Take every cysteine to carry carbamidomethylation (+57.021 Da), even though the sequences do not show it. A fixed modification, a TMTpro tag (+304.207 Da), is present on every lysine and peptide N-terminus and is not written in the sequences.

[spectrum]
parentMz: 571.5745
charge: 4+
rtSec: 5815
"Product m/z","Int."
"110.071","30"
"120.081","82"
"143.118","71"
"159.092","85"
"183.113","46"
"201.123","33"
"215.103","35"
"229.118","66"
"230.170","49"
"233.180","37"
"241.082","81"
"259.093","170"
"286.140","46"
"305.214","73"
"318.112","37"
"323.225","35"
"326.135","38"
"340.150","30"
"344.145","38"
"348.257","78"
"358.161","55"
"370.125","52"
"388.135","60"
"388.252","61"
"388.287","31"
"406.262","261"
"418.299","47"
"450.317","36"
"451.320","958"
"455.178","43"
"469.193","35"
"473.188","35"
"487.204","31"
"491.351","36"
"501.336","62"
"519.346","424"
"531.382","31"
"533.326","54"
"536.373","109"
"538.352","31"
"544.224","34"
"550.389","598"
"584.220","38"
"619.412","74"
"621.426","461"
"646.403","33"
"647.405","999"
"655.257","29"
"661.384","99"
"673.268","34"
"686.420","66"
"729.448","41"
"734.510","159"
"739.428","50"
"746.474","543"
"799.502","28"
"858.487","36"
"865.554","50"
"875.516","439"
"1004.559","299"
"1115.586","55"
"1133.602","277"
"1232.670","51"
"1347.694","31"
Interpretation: TLQVEEEVDAMLAVK [0.99]
Mods: only the fixed ones; Calculated mass: 2282.2689 Da; Intensity explained: 83%; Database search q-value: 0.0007; Protein match: Synaptotagmin-1 (Syt1, P21707); Residues: 406-420; Specificity: one end was not made by the enzyme
Interpreted peaks:
647.405 b3
451.320 y1
550.389 y2
746.474 b4
621.426 y3
875.516 b5
519.346 b2
1004.559 b6
1133.602 b7
406.262 b1
259.093 int(EE)
734.510 y4
241.082 int(EE-H2O)
619.412 a3
305.214 tag ion
229.118 int(VE)
501.336 b2-H2O
388.135 int(EEE)
1115.586 b7-H2O
358.161 int(VEE)
370.125 int(EEE-H2O)
1232.670 b8
865.554 y5
286.140 int(VDA)
729.448 b4-NH3
344.145 int(EVD)
326.135 int(EVD-H2O)
318.112 int(DAM)
491.351 a2
858.487 b5-NH3
473.188 int(EEVD)
215.103 int(VD)
201.123 int(VE-CO)
487.204 int(VEEE)
1347.694 b9
340.150 int(VEE-H2O)

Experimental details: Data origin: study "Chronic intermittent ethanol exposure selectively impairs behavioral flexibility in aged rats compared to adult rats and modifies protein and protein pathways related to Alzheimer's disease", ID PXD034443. Sample organism: Rattus norvegicus. Enzyme used for proteolysis: trypsin. Mass spectrometer used: Q Exactive HF.